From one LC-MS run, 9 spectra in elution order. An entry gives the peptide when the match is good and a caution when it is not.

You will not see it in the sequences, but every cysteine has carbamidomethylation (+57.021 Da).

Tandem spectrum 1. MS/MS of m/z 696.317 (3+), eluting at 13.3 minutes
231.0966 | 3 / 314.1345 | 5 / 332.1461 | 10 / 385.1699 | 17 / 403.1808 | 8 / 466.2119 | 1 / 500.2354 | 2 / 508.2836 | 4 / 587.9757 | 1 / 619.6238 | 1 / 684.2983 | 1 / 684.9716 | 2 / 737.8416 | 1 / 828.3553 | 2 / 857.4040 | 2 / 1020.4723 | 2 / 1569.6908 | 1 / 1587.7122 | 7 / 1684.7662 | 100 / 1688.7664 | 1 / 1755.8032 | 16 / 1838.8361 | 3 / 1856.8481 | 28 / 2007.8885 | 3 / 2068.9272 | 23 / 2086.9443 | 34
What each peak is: 508.28 (y4), 857.40 (y7 +AYD), 1020.47 (y8 +Y), 1587.71 (y14), 1684.77 (y15 +P), 1755.80 (y16 +A), 1856.85 (y17 +T), 619.62 (y17+++), 231.10 (b2 +TE), 332.15 (b3 +T), 403.18 (b4 +A), 500.24 (b5 +P), 1569.69 (y14-H2O), 1838.84 (y17-H2O), 314.13 (b3-H2O), 385.17 (b4-H2O), 2086.94 (prec)
Match: TETAPGGSQTHYAYDLYGR
How sure: 0.90
Not ruled out: none
Modifications: none | Explained intensity: 87%

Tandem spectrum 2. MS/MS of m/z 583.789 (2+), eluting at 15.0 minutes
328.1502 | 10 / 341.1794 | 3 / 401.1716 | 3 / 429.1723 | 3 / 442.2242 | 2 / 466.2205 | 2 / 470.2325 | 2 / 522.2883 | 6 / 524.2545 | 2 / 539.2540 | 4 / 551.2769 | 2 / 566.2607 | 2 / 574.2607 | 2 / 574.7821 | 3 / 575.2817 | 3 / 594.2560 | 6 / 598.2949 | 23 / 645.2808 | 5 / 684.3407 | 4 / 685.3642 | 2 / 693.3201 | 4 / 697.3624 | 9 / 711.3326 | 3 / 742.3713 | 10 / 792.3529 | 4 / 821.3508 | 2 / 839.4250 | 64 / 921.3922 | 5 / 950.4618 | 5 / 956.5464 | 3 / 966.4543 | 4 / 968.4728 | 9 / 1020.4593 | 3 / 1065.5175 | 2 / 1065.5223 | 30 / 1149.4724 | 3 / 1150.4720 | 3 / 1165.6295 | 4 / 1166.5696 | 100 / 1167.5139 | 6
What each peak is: 522.29 (y4), 742.37 (y6 +GY), 839.43 (y7 +P), 968.47 (y8 +E), 1065.52 (y9 +P), 328.15 (b3 +TPE), 645.28 (b6 +PGY), 792.35 (b7 +F), 921.39 (b8 +E), 1020.46 (b9 +V), 950.46 (y8-H2O), 524.25 (y9-H2O++), 574.78 (prec-H2O++), 575.28 (prec-NH3++), 1166.57 (prec), 594.26 (int(PGYFE)), 693.32 (int(PGYFEV))
Match: TPEPGYFEVK
How sure: 0.99
Not ruled out: none
Modifications: none | Explained intensity: 74%

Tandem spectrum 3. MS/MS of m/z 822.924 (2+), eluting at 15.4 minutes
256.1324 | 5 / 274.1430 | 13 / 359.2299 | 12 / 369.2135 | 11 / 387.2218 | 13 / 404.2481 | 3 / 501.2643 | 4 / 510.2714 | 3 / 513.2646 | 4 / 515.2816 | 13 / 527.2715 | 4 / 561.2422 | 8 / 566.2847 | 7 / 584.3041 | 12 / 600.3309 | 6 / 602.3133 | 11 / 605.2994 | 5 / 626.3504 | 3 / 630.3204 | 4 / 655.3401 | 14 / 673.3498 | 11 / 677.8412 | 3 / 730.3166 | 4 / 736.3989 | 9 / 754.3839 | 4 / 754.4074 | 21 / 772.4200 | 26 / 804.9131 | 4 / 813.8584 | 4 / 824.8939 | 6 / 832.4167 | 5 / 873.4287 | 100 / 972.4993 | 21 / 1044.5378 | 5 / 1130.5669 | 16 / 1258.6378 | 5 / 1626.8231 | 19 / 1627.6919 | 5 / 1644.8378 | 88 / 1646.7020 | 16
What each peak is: 873.43 (y7), 972.50 (y8 +V), 1130.57 (y10 +SA), 387.22 (b4), 515.28 (b5 +Q), 602.31 (b6 +S), 673.35 (b7 +A), 772.42 (b8 +V), 513.26 (y9-H2O++), 677.84 (y12-NH3++), 369.21 (b4-H2O), 584.30 (b6-H2O), 655.34 (b7-H2O), 754.41 (b8-H2O), 359.23 (a4), 1644.84 (prec)
Match: TATIQSAVPLTEEER
How sure: 0.90
Not ruled out: none
Modifications: none | Explained intensity: 71%

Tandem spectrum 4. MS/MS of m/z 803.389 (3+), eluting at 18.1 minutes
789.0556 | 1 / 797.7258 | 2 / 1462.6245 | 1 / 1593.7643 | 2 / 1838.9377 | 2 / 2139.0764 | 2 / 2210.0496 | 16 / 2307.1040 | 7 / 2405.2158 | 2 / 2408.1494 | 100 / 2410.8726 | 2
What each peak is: 1838.94 (y16), 2210.05 (y19 +PCN), 2307.10 (y20 +P), 1462.62 (b13), 797.73 (prec-NH3+++), 2408.15 (prec)
Match: TPPCNPETLEEGHVCLSQVLK
How sure: 0.60
Not ruled out: none

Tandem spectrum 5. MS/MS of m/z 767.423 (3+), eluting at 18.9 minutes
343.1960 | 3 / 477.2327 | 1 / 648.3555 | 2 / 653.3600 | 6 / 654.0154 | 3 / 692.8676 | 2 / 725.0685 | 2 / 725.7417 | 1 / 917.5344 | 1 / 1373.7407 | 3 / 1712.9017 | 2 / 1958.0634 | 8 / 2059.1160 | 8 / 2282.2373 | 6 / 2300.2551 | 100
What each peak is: 917.53 (y9), 1958.06 (y18), 2059.12 (y19 +T), 343.20 (b4), 1712.90 (b16), 2300.26 (prec)
Match: GALTPEHIILNHSTIDLATVGK
How sure: 0.60
Not ruled out: none

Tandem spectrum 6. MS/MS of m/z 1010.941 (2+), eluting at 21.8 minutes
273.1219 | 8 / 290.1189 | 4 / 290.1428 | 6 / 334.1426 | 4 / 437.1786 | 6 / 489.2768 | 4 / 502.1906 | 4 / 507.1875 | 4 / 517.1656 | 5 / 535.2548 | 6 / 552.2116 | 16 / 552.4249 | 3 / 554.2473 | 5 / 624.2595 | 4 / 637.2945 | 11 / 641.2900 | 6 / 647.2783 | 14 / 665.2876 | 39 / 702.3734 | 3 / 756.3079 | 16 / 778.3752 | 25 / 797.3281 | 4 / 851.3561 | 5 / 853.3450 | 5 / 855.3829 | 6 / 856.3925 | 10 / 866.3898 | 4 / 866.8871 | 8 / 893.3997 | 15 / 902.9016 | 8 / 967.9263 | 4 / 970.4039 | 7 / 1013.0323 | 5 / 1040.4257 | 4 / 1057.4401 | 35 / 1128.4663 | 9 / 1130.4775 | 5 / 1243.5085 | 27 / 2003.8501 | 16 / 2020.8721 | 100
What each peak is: 290.14 (y2 +DR), 554.25 (y4 +YT), 641.29 (y5 +S), 756.31 (y6 +D), 855.38 (y7 +V), 970.40 (y8 +D), 1057.44 (y9 +S), 1128.47 (y10 +A), 1243.51 (y11 +D), 866.39 (y15++), 290.12 (b3 +SMA), 437.18 (b4 +F), 552.21 (b5 +D), 665.29 (b6 +I), 778.38 (b7 +I), 893.40 (b8 +D), 273.12 (y2-NH3), 624.26 (y5-NH3), 1040.43 (y9-NH3), 647.28 (b6-H2O), 637.29 (a6), 2020.87 (prec)
Match: SMAFDIIDASDVDSYTDR
How sure: 0.99
Not ruled out: none
Modifications: none | Explained intensity: 78%

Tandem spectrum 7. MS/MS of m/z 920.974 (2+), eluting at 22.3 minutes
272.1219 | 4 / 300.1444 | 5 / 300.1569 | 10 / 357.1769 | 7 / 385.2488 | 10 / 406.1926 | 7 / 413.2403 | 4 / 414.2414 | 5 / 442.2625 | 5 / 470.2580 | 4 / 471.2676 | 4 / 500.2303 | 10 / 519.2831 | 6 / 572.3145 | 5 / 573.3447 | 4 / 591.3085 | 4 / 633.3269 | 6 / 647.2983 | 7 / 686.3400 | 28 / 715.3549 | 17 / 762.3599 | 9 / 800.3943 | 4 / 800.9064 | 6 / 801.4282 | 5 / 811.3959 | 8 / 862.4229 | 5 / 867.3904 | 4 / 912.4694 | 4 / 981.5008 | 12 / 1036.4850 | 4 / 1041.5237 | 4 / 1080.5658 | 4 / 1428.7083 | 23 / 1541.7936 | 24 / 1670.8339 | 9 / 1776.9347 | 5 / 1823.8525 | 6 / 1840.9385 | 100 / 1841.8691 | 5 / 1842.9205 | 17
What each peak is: 572.31 (y5), 686.34 (y12++), 1428.71 (y13 +G), 1541.79 (y14 +I), 1670.83 (y15 +E), 300.16 (b3 +GIE), 413.24 (b4 +I), 470.26 (b5 +G), 1041.52 (b10), 442.26 (a5), 912.47 (prec-NH3++), 1840.94 (prec)
Match: GIEIGPVDM[Oxidation]LIDSNVPR
How sure: 0.90
Not ruled out: none
Modifications: oxidation on M9 | Explained intensity: 53%
Further peaks fit a co-eluting peptide: LEYLNEVGLGYLTSDR [z=2] - 406.19 (b3), 591.31 (y5), 762.36 (b6), 811.40 (y7), 981.50 (y9), 1080.57 (y10)

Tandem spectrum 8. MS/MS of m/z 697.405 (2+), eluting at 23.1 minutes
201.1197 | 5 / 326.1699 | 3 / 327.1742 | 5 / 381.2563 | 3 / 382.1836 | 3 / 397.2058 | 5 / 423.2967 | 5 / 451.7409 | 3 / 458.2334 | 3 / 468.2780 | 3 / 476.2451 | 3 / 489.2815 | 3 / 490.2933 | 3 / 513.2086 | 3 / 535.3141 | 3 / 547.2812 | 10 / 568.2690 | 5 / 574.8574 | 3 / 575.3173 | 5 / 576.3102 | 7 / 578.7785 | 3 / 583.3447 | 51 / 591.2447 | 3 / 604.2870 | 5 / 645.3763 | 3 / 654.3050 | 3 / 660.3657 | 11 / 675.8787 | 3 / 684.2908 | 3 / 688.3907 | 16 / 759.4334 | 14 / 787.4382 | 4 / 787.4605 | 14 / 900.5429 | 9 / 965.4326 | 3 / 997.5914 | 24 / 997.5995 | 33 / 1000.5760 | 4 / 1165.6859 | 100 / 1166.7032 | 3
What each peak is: 575.32 (y5), 688.39 (y6 +I), 787.46 (y7 +V), 900.54 (y8 +I), 997.60 (y9 +P), 1165.69 (y11 +PA), 583.34 (y11++), 326.17 (b3 +DLP), 397.21 (b4 +A), 490.29 (y9-H2O++), 476.25 (b5-H2O), 201.12 (a2), 423.30 (int(PIVI))
Match: DLPAPIVISEAIR
How sure: 0.99
Not ruled out: none
Modifications: none | Explained intensity: 65%

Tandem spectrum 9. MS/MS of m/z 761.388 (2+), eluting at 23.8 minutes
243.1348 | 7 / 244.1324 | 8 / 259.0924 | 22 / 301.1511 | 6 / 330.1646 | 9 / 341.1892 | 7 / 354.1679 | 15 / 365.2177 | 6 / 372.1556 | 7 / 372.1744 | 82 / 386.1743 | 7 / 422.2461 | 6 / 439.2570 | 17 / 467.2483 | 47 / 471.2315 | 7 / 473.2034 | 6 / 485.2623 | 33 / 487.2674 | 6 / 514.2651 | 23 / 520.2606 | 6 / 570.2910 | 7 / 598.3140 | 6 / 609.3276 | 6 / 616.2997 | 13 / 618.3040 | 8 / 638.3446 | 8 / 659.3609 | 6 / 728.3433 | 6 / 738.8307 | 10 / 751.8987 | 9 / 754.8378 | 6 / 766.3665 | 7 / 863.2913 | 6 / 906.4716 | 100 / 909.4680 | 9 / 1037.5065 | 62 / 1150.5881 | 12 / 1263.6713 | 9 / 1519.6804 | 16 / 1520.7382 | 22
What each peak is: 609.33 (y4), 906.47 (y7 +PEA), 1037.51 (y8 +M), 1150.59 (y9 +I), 1263.67 (y10 +L), 259.09 (b2 +EE), 372.17 (b3 +L), 485.26 (b4 +I), 616.30 (b5 +M), 354.17 (b3-H2O), 467.25 (b4-H2O), 243.13 (int(EL))
Match: EELIMPEAWLYK
How sure: 0.90
Not ruled out: none
Modifications: none | Explained intensity: 62%

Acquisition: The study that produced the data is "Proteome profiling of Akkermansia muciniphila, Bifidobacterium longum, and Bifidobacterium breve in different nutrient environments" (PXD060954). Biological source: Akkermansia muciniphila ATCC BAA-835. Experimental condition: strain: ATCC BAA-835; treatment: monoculture; medium: BHI base medium; material: cell pellet; time: 24 h. The sample was digested using trypsin. Instrument for these spectra: timsTOF Pro.